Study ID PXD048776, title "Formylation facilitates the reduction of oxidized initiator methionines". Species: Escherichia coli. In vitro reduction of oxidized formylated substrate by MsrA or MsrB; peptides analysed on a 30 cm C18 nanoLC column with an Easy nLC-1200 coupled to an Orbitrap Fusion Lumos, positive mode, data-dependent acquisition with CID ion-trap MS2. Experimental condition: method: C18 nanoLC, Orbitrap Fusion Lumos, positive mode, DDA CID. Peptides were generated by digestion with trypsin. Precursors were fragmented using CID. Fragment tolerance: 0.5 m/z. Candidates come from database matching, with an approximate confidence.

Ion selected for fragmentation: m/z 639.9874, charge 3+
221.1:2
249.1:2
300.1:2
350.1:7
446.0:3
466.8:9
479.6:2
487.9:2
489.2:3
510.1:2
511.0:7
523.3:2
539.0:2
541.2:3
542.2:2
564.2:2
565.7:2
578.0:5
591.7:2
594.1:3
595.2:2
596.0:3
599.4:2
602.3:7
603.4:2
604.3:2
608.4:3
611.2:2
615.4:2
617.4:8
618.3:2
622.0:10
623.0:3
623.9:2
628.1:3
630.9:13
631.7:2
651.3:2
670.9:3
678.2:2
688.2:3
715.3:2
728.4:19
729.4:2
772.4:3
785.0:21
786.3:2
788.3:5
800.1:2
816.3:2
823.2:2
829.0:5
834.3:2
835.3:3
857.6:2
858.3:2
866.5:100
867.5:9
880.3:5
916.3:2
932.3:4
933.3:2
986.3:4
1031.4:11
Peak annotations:
* 489.2 = y4
* 688.2 = y6 +AQ
* 835.3 = y7 +F
* 932.3 = y8 +P
* 466.8 = y8++
* 670.9 = y12++
* 728.4 = y13++ +D
* 785.0 = y14++ +I
* 866.5 = y15++ +M(+31.99)
* 350.1 = b3 +SVM(+31.99)
* 986.3 = b9
* 715.3 = b13++
* 772.4 = b14++ +N
* 933.3 = y8 13C
Candidates, best first:
1) SVM(+31.99)IDASHLPFAQNISR (90%)
Modifications: dioxidation on M3 | Precursor mass error: -0.6 ppm | Cleavages seen: 9 of 16 | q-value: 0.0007